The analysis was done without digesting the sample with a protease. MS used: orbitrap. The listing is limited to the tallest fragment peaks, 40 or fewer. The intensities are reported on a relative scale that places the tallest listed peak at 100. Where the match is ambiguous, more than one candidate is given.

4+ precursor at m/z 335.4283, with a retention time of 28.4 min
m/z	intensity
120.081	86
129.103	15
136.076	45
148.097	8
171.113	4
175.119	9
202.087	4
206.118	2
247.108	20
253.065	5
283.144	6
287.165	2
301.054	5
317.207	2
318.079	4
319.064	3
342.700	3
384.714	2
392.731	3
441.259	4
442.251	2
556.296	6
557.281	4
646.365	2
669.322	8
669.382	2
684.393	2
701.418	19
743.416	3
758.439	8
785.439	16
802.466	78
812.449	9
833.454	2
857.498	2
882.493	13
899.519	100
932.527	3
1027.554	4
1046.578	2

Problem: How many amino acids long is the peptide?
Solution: The peptide has 10 residues.

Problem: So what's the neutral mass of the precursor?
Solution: With 1.00728 as the proton mass, (m/z − 1.00728) × 4 = 1337.684 Da.

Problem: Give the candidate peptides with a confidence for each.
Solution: {"EYFPTKNRQR": "99%"}

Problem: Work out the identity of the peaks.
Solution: 120.081: F immonium, 136.076: Y immonium, 175.119: y1, 287.165: y4(2+), 342.700: y5-NH3(2+), 392.731: y6-H2O(2+), 441.259: y7-H2O(2+), 442.251: y3-NH3, 556.296: y4-NH3, 684.393: y5-NH3, 701.418: y5, 785.439: y6-NH3, 802.466: y6, 882.493: y7-NH3, 899.519: y7, 1046.578: y8

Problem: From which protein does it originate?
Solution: Inactive glycosyltransferase 25 family member 3 (CERCAM, Q5T4B2), residues 195 to 204.

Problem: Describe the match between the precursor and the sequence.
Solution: m/z calculated: 335.4283. Resulting error: 0.0 ppm.

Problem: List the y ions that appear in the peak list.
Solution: y1, y4, y5, y6, y7 and y8.

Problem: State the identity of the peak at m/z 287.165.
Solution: m/z 287.165 = y4(2+); the last 4 residues (NRQR), charge 2+.